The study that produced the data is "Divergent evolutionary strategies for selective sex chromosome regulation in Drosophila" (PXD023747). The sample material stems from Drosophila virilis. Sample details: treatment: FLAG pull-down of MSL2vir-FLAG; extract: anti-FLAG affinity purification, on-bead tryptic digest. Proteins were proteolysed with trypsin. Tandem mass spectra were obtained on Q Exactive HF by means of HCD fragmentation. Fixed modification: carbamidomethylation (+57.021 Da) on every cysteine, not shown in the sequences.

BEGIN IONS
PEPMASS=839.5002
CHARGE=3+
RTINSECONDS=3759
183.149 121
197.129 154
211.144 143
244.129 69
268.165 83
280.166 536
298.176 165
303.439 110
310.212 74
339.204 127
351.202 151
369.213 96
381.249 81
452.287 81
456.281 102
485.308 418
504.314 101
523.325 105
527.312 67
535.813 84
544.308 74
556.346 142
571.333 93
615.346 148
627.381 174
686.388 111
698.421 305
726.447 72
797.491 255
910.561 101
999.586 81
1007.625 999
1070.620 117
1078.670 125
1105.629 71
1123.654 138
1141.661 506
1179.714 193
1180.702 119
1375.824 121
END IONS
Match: AATLVAKATTAAAPVTAPLVAAAPVAAK
Conf.: 99%
Alternatives: none
Modifications: none; Chemical formula: C114H198N30O33; Calculated mass: 2515.4738 Da; Mass error: +2.0 ppm; Bond coverage: 16 of 27; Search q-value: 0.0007; Observed mass: 2515.479 Da; Stretches of unproven order: A1-T3, L4-V5, K7-A8, T9-A11, P14-V15, P24-K28
Fragment matches:
y(5)+	485.31
y(6)+	556.35
y(7)+	627.38
y(8)+	698.42
y(9)+	797.49
y(10)+	910.56
y(11)+	1007.63
y(11)++	504.31
y(12)+	1078.67
y(13)+	1179.71
y(15)+	1375.82
b(3)+	244.13
b(5)+	456.28
b(6)+	527.31
b(8)+	726.45
b(11)+	999.59
b(12)+	1070.62
b(12)++	535.81
b(13)+	1141.66
b(13)++	571.33
b(4)-H2O+	339.20
b(13)-H2O+	1123.65
internal PL-CO	183.15
internal PV	197.13
internal PL	211.14
internal APV	268.17
internal PVT-H2O	280.17
internal PVT	298.18
internal PLV	310.21
internal APVT	369.21
internal APLV	381.25
internal PLVAA	452.29
internal PLVAAA	523.33